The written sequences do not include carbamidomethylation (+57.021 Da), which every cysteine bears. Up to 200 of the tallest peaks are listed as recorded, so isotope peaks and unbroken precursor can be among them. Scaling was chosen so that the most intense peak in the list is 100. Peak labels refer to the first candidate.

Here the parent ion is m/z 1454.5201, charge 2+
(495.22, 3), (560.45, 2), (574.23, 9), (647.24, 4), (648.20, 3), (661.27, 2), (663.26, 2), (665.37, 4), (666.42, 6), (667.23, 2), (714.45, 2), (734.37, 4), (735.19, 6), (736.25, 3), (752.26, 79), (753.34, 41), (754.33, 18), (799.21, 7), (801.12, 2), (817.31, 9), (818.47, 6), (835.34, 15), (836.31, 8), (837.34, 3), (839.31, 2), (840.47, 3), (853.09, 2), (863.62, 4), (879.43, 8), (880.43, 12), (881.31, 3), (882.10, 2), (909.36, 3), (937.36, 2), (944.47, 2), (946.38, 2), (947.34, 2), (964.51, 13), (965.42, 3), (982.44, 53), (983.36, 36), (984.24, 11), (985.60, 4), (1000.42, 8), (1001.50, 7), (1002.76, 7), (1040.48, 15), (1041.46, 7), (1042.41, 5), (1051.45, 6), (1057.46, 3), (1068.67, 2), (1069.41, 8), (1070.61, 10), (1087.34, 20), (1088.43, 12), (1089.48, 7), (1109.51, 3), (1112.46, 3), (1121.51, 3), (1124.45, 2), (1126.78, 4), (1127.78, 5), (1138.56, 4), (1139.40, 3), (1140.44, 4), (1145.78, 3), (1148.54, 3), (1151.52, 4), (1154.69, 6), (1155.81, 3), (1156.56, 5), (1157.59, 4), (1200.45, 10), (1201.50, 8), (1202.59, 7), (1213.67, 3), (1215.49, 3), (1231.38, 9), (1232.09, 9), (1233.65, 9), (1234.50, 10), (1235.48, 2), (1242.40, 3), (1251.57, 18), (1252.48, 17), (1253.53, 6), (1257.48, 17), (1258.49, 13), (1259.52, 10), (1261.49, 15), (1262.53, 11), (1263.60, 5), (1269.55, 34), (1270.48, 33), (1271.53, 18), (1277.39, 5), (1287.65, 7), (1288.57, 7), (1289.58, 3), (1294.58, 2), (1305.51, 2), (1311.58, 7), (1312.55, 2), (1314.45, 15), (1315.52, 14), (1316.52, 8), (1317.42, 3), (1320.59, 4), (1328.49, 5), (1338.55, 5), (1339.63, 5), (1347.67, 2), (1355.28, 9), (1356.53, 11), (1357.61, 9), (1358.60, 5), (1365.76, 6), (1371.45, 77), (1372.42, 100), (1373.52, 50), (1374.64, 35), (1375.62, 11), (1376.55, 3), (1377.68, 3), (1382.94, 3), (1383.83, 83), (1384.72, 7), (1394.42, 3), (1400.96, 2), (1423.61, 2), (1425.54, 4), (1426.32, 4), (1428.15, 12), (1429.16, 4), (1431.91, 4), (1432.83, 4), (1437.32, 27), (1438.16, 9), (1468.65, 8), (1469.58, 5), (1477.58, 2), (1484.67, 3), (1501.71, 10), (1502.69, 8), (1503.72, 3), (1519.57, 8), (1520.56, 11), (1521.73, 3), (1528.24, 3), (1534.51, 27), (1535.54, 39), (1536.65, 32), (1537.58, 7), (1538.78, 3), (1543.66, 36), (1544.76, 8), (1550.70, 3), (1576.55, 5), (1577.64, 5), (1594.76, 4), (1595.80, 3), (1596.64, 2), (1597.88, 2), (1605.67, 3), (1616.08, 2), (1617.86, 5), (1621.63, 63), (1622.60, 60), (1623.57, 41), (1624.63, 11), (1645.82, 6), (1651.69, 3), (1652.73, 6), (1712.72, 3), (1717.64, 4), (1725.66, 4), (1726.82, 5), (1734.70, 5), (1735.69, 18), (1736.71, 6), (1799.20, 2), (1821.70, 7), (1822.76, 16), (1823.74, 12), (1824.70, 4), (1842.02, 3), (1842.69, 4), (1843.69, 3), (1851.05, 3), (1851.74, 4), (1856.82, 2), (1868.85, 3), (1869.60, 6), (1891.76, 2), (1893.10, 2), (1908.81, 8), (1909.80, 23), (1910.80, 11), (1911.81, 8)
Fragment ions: y3 at 495.22 | y6 at 880.43 | y7 at 1040.48 | y8 at 1200.45 | y9 at 1257.48 | y10 at 1314.45 | y11 at 1371.45 | y12 at 1534.51 | y13 at 1621.63 | y14 at 1734.70 | y15 at 1821.70 | b9 at 1000.42 | b10 at 1087.34 | b16 at 1651.69 | y14-NH3 at 1717.64 | b6-H2O at 647.24 | b8-H2O at 835.34 | b9-H2O at 982.44 | b10-H2O at 1069.41 | b12-H2O at 1269.55 | b13-H2O at 1356.53 | b14-H2O at 1519.57 | y5 or b7 at 752.26 | b8-H2O isotope at 836.31 | y6 isotope at 881.31 | b9-H2O isotope at 983.36 | y7 isotope at 1041.46 | b10 isotope at 1088.43 | y8 isotope at 1201.50 | y9 isotope at 1258.49 | b12-H2O isotope at 1270.48 | y10 isotope at 1315.52 | b13-H2O isotope at 1357.61 | y13 isotope at 1622.60
Likeliest peptide: (+42.01)-TGSCCGSTFSSLSYGGGCCQPCCCR
Est. probability: 99%
Modifications: acetylation on the N-terminus | Matched intensity: 34% | Backbone bonds with an ion: 12 of 24 | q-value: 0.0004 | Observed mass: 2907.026 Da

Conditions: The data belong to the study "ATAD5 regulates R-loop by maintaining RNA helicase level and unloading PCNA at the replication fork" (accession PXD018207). Species of origin: Homo sapiens. Peptides were generated by digestion with trypsin. Instrument used: Orbitrap Fusion Lumos. Fragmentation used: CID. Fragment tolerance: 0.5 m/z.